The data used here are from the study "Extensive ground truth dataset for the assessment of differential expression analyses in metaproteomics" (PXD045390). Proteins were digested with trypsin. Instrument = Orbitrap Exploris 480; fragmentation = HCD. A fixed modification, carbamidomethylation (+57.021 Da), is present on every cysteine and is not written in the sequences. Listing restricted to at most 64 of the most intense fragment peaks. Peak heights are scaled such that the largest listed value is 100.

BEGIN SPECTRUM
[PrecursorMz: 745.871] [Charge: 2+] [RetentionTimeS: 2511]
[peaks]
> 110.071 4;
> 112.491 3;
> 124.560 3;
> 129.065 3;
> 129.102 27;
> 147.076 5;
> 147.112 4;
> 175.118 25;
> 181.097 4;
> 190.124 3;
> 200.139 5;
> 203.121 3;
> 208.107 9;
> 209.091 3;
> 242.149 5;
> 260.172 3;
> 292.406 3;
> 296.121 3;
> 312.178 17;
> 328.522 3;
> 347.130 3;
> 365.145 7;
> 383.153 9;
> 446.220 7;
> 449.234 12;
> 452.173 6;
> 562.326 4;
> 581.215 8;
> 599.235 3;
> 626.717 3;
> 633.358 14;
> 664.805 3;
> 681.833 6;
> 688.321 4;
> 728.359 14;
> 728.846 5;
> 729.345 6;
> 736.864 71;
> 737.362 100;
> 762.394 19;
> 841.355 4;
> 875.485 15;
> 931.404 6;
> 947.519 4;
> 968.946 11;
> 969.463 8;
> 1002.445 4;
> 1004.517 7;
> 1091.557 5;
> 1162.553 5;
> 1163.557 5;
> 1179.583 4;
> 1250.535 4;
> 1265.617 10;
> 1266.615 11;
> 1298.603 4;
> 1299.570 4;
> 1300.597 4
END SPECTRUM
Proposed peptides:
- QPSSSELEALHHR (0.99)
Modified residues: none
Elemental formula: C62H99N21O22
Share of listed intensity explained: 68%
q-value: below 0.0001
Peak assignments: immonium H = 110.07 | y(1)+ = 175.12 | b(2)-H2O+ = 208.11 | b(2)-NH3+ = 209.09 | b(3)-NH3+ = 296.12 | y(2)+ = 312.18 | b(4)-NH3+ = 383.15 | y(3)+ = 449.23 | y(4)+ = 562.33 | b(6)-NH3+ = 599.24 | y(5)+ = 633.36 | y(12)++ = 681.83 | b(7)+ = 729.35 | precursor-H2O++ = 736.86 | precursor-NH3++ = 737.36 | y(6)+ = 762.39 | b(8)-NH3+ = 841.36 | y(7)+ = 875.49 | y(8)+ = 1004.52 | y(9)+ = 1091.56 | b(11)-NH3+ = 1162.55 | b(11)-NH3+ iso1 = 1163.56 | b(11)+ = 1179.58 | y(11)+ = 1265.62 | y(11)+ iso1 = 1266.62 | b(12)-H2O+ = 1298.60